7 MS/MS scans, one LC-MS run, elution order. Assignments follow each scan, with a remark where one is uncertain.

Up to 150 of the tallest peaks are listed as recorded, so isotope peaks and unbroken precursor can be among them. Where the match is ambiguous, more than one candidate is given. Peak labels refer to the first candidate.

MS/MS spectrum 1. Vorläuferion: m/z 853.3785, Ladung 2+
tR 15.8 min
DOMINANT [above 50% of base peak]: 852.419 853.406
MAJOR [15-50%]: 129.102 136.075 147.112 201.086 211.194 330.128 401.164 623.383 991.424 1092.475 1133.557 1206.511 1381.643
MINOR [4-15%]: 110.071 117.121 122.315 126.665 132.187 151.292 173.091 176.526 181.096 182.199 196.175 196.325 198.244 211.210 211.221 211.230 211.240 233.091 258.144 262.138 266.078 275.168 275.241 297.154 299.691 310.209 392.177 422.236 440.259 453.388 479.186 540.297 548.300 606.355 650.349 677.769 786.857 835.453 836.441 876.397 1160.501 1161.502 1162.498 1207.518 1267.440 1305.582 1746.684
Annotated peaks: 129.102 -> y1-H2O, 147.112 -> y1, 173.091 -> a2, 201.086 -> b2, 258.144 -> y2-NH3, 275.168 -> y2, 330.128 -> b3, 401.164 -> b4, 876.397 -> y9, 991.424 -> y10, 1092.475 -> y11, 1206.511 -> y12, 1207.518 -> y12 isotope, 1305.582 -> y13
Likeliest peptide: AEEAVNTDAGESADAQK (99%)

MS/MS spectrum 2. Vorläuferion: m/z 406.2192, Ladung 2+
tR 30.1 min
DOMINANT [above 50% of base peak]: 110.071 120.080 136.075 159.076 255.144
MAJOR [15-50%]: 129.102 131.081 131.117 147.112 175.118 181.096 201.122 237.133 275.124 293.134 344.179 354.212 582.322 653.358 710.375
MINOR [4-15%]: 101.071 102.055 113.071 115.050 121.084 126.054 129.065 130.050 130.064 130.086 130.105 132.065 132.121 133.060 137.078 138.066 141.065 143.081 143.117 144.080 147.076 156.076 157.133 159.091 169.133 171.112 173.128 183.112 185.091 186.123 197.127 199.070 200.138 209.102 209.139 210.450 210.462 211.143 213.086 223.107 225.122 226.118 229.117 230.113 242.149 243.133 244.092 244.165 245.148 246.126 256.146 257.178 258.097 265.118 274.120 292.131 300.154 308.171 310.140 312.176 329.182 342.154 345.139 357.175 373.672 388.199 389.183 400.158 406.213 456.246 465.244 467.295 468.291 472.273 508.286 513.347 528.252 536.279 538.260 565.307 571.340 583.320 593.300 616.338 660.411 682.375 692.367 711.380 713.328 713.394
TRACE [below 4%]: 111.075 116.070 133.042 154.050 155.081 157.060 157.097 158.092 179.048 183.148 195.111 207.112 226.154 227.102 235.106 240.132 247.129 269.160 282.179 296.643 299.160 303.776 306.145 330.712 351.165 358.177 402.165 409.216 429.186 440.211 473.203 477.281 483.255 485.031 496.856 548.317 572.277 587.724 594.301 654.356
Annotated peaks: 110.071 -> imm(H), 111.075 -> imm(H) isotope, 131.081 -> a2, 141.065 -> b2-H2O, 159.076 -> b2, 230.113 -> b3, 237.133 -> y2-H2O, 244.092 -> internal-GAD, 255.144 -> y2, 256.146 -> y2 isotope, 300.154 -> internal-ADL, 345.139 -> b4, 354.212 -> y3, 357.175 -> internal-GADL, 358.177 -> internal-GADL isotope, 440.211 -> b5-H2O, 465.244 -> internal-DLVH, 467.295 -> y4, 582.322 -> y5, 583.320 -> y5 isotope, 653.358 -> y6, 654.356 -> y6 isotope, 692.367 -> y7-H2O, 710.375 -> y7, 711.380 -> y7 isotope
Likeliest peptide: TGADLVHV (99%)

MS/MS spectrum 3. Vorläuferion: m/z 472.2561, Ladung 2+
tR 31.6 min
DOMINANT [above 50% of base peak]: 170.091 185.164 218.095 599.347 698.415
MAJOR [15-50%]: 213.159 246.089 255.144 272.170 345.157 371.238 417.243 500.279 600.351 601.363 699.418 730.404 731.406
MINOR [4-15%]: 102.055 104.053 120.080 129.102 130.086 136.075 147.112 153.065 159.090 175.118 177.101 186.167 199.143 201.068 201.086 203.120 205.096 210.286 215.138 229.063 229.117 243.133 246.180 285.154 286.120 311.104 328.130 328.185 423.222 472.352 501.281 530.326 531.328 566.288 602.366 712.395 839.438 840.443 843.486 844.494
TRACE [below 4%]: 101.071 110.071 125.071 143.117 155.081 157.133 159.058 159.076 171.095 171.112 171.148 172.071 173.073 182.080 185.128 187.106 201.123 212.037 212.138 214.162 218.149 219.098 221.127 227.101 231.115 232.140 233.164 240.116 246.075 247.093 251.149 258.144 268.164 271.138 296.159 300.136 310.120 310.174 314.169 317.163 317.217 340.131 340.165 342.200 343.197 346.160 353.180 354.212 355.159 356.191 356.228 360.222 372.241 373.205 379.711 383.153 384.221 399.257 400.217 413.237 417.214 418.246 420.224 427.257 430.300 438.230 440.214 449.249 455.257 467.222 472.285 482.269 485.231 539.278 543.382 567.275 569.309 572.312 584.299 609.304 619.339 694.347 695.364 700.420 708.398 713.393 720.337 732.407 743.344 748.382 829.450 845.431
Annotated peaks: 102.055 -> imm(E), 104.053 -> imm(M), 171.148 -> internal-VV-CO, 175.118 -> y1, 199.143 -> internal-VV, 201.123 -> internal-VE-CO, 203.120 -> internal-MV-CO, 218.095 -> a2, 219.098 -> a2 isotope, 229.063 -> b2-NH3, 229.117 -> internal-VE, 231.115 -> internal-MV, 246.089 -> b2, 247.093 -> b2 isotope, 255.144 -> y2-NH3, 272.170 -> y2, 310.174 -> internal-VVE-H2O, 317.163 -> a3, 328.130 -> b3-NH3, 328.185 -> internal-VVE, 345.157 -> b3, 346.160 -> b3 isotope, 354.212 -> y3-NH3, 371.238 -> y3, 372.241 -> y3 isotope, 482.269 -> y4-H2O, 500.279 -> y4, 501.281 -> y4 isotope, 599.347 -> y5, 600.351 -> y5 isotope, 698.415 -> y6, 699.418 -> y6 isotope, 700.420 -> y6 2nd isotope, 829.450 -> y7
Likeliest peptide: NMVVEVPR (99%)

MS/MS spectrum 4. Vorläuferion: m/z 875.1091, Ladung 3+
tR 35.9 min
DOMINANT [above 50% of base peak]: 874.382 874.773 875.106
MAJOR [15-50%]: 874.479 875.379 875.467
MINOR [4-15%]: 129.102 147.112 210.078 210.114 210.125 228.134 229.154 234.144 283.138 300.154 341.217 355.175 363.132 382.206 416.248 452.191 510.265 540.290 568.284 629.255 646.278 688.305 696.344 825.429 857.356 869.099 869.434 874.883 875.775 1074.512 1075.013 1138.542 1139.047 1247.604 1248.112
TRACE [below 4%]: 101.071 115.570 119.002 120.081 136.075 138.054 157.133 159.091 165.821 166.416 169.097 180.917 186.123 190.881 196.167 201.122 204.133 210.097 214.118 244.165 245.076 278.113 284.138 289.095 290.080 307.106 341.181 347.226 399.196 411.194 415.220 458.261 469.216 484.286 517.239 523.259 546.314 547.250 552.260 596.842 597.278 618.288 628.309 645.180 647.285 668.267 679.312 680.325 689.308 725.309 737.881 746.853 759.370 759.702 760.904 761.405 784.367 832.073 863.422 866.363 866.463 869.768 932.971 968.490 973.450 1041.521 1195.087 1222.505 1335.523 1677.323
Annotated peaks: 101.071 -> imm(Q), 120.081 -> imm(F), 129.102 -> y1-H2O, 147.112 -> y1, 169.097 -> b2-NH3, 186.123 -> b2, 234.144 -> y2, 347.226 -> y3, 458.261 -> y4-NH3, 746.853 -> b13²⁺, 759.370 -> b7, 760.904 -> y13²⁺, 761.405 -> y13²⁺ isotope, 825.429 -> y14²⁺, 832.073 -> y22³⁺, 869.099 -> p-NH3³⁺, 869.434 -> p-NH3³⁺ isotope, 869.768 -> p-NH3³⁺ 2nd isotope, 874.773 -> p³⁺, 875.106 -> p³⁺ isotope, 973.450 -> b9, 1041.521 -> y18²⁺, 1074.512 -> b19²⁺, 1075.013 -> b19²⁺ isotope, 1138.542 -> b20²⁺, 1139.047 -> b20²⁺ isotope, 1195.087 -> b21²⁺, 1247.604 -> y22²⁺, 1248.112 -> y22²⁺ isotope
Likeliest peptide: KGPEEFAVDEHPRPQSTLEQLSK picked at isotope +1 (99%)

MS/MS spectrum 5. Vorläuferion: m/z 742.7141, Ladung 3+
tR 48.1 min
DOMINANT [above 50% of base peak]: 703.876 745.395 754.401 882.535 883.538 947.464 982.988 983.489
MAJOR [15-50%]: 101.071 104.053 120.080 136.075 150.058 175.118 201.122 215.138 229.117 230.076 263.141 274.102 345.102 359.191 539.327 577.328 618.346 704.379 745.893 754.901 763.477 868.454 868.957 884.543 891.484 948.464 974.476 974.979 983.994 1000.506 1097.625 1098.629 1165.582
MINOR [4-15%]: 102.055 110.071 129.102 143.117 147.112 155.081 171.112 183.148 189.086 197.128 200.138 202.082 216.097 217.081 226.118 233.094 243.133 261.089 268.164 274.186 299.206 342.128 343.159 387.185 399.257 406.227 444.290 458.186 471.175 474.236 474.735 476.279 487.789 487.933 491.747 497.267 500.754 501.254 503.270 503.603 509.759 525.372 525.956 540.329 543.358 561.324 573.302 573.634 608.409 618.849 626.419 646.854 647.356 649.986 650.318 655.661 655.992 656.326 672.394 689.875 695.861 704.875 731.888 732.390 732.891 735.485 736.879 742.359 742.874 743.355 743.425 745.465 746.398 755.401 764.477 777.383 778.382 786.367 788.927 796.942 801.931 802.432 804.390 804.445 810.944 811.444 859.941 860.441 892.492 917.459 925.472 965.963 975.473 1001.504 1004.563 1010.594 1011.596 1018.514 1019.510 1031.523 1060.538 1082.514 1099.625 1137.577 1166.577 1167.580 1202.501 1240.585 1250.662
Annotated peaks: 102.055 -> imm(E), 120.080 -> imm(F), 129.102 -> y1-H2O, 147.112 -> y1, 200.138 -> y2-H2O, 201.122 -> y2-NH3, 406.227 -> y4, 474.236 -> y9²⁺, 474.735 -> y9²⁺ isotope, 500.754 -> b10-H2O²⁺, 501.254 -> b10-H2O²⁺ isotope, 509.759 -> b10²⁺, 731.888 -> b14²⁺, 732.390 -> b14²⁺ isotope, 732.891 -> b14²⁺ 2nd isotope, 786.367 -> b8-H2O, 804.390 -> b8, 917.459 -> b9, 947.464 -> y9, 948.464 -> y9 isotope, 1000.506 -> b10-H2O, 1001.504 -> b10-H2O isotope, 1018.514 -> b10, 1019.510 -> b10 isotope, 1060.538 -> y10, 1137.577 -> a11, 1165.582 -> b11, 1166.577 -> b11 isotope, 1167.580 -> b11 2nd isotope
Likeliest peptide: RGTTETGTLTFIPSEDITSAK picked at isotope +1 (55%); alternatively anything else (45%)

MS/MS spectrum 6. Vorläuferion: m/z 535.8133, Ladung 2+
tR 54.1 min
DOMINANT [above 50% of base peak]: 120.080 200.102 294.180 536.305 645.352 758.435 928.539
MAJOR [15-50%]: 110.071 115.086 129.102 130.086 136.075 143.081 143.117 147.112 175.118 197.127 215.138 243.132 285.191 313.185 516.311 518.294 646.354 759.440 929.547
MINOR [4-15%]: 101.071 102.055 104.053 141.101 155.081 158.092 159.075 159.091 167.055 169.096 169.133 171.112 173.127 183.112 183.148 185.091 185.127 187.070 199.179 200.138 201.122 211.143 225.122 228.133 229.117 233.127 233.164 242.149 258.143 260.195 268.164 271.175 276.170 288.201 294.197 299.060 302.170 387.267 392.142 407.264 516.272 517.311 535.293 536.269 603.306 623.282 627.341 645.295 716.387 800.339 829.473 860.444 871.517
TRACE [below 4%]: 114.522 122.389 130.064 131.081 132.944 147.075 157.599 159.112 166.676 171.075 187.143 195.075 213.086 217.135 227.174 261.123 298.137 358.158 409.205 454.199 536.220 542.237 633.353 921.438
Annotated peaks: nothing assigned
Likeliest peptide: no peptide assigned

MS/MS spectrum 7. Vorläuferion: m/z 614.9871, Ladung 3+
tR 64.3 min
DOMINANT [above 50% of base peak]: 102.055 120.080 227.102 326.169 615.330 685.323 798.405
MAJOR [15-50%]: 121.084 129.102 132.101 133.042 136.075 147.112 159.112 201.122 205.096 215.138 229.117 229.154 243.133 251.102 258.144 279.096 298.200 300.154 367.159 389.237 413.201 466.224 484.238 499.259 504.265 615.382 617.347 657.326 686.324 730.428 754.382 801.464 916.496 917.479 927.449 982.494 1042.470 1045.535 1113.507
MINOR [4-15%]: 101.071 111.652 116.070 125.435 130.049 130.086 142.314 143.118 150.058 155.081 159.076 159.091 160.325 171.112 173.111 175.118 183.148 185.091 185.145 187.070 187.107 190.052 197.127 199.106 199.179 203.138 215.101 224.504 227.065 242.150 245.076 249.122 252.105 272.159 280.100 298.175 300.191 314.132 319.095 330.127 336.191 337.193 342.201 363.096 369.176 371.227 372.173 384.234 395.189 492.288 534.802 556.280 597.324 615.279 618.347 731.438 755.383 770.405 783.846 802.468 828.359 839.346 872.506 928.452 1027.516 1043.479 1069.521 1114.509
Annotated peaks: 102.055 -> imm(E), 129.102 -> y1-H2O, 130.086 -> y1-NH3, 147.112 -> y1, 258.144 -> y2-H2O, 300.154 -> internal-GEL, 342.201 -> internal-LID, 371.227 -> y3-H2O, 372.173 -> internal-ELE, 384.234 -> b3, 389.237 -> y3, 499.259 -> b4, 504.265 -> y4, 556.280 -> b5, 617.347 -> y5, 618.347 -> y5 isotope, 657.326 -> a6, 685.323 -> b6, 686.324 -> b6 isotope, 730.428 -> y6, 731.438 -> y6 isotope, 798.405 -> b7, 801.464 -> y7, 802.468 -> y7 isotope, 916.496 -> y8, 927.449 -> b8, 928.452 -> b8 isotope, 1027.516 -> y9-H2O, 1042.470 -> b9, 1043.479 -> b9 isotope, 1045.535 -> y9, 1113.507 -> b10, 1114.509 -> b10 isotope
Likeliest peptide: NRLN[Deamidated]GELEDALIDLEK (95%)

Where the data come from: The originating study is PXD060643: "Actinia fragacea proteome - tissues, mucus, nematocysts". organism=Actinia fragacea. SDT lysis with sonication (tissues homogenised), FASP with trypsin digestion, C18 desalting; nano-LC-MS/MS on PepMap C18 column, Q Exactive HF, positive mode, data-dependent top-15 acquisition. Recorded for this sample: extract: SDT buffer protein extract, trypsin digest. Proteolytic enzyme: trypsin. Tandem mass spectra were obtained on Q Exactive HF.